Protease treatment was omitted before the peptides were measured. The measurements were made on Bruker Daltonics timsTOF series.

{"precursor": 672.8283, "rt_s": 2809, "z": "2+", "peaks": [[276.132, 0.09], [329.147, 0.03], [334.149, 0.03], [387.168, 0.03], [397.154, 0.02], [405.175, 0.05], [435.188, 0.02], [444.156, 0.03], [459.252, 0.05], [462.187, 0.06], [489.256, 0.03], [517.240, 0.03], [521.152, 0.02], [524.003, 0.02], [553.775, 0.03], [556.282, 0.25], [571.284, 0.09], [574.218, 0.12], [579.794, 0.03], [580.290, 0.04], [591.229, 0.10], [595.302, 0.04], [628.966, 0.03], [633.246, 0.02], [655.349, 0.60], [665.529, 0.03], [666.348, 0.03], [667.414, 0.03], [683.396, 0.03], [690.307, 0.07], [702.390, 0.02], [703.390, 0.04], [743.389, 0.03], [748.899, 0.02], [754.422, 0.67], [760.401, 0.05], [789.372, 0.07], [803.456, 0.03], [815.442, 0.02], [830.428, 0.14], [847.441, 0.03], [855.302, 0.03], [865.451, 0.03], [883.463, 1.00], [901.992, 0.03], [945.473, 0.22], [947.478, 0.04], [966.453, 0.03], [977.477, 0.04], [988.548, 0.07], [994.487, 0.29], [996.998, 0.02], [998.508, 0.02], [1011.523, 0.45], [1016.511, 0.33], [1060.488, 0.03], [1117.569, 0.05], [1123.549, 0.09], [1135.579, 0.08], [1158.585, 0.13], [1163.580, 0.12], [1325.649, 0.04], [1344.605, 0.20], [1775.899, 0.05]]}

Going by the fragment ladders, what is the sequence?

From precursor m/z 672.8283 and charge 2+, the neutral mass comes to 1343.642 Da.

Start at 19.018 (water plus a proton) and follow the y series from the C-terminus:
y2 329.147: +310.129 = maybe F + Y; order not shown
y4 556.282: +227.135 = maybe A + R, or L/I + N, or Q + V; order not shown
y5 655.349: +99.067 = V
y6 754.422: +99.073 = V
y7 883.463: +129.041 = E
y8 1011.523: +128.060 = Q
y9 1158.585: +147.062 = F
MH+ minus the last y ion: 186.06 = maybe W, or A + D, or E + G; order not shown

b ladder, read from the N-terminal end, beginning with a proton (1.007):
b ion 462.187: +461.180 = residues not identified by this step
b ion 591.229: +129.042 = E
b ion 690.307: +99.078 = V
b ion 789.372: +99.065 = V
b ion 945.473: +156.101 = R
b ion 1016.511: +71.038 = A
b ion 1163.580: +147.069 = F
Remaining mass between the last b ion and MH+ - H2O: 163.06 = Y

From these steps alone: <gap 186.06>FQEVVRAFY.

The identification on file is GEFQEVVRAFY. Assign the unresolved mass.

GE accounts for the 186.06 gap (calc. 186.064).
Whole peptide: calculated 1343.651 Da, measured 1343.642.

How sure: almost certain, 99%
Fragment assignments: 883.463 is y7; 754.422 is y6; 655.349 is y5; 1011.523 is y8; 1016.511 is b9; 994.487 is y8-NH3; 556.282 is y4; 945.473 is b8; 1158.585 is y9; 574.218 is b5-NH3; 1163.580 is b10; 591.229 is b5; 571.284 is y9-NH3^2; 276.132 is int. FQ; 1135.579 is a10; 690.307 is b6; 789.372 is b7; 462.187 is b4; 405.175 is int. EFQ; 580.290 is y9^2 13C; 329.147 is y2; 579.794 is y9^2; 387.168 is int. EFQ-H2O; 865.451 is y7-H2O; 998.508 is b9-H2O